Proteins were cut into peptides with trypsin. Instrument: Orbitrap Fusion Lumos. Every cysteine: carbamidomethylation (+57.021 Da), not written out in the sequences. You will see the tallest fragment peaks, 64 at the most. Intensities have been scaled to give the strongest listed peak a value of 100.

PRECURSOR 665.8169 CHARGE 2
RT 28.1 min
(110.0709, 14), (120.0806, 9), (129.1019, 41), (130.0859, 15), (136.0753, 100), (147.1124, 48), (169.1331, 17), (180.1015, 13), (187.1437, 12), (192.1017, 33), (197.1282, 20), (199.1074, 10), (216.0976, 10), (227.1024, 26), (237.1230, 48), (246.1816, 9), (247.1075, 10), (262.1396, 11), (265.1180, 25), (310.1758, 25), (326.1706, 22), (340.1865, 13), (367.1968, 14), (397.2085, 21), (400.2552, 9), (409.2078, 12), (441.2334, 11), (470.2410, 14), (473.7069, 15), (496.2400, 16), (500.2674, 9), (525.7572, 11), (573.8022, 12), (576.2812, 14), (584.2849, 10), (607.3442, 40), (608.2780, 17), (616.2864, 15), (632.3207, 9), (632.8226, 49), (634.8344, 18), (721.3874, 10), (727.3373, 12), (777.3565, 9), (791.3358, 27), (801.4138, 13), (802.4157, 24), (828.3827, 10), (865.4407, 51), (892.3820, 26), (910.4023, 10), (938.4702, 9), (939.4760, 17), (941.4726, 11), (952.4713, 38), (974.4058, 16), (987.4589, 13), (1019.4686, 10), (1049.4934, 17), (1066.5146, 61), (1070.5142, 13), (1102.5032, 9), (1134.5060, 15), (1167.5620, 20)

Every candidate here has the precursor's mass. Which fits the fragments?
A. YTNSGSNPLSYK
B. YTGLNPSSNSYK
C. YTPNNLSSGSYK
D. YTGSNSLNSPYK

A, i.e. YTNSGSNPLSYK. Matched b and y fragment ions: 11 for A, 7 for B, 7 for C and 7 for D.

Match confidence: near certain
Ion assignments:
129.1019,y1-H2O
130.0859,y1-NH3
136.0753,Imm-Y
147.1124,y1
216.0976,int. TN
237.1230,a2
247.1075,b2-H2O
265.1180,b2
310.1758,y2
397.2085,y3
584.2849,y11++
607.3442,y5
721.3874,y6
865.4407,y8
952.4713,y9
1049.4934,y10-NH3
1066.5146,y10
1167.5620,y11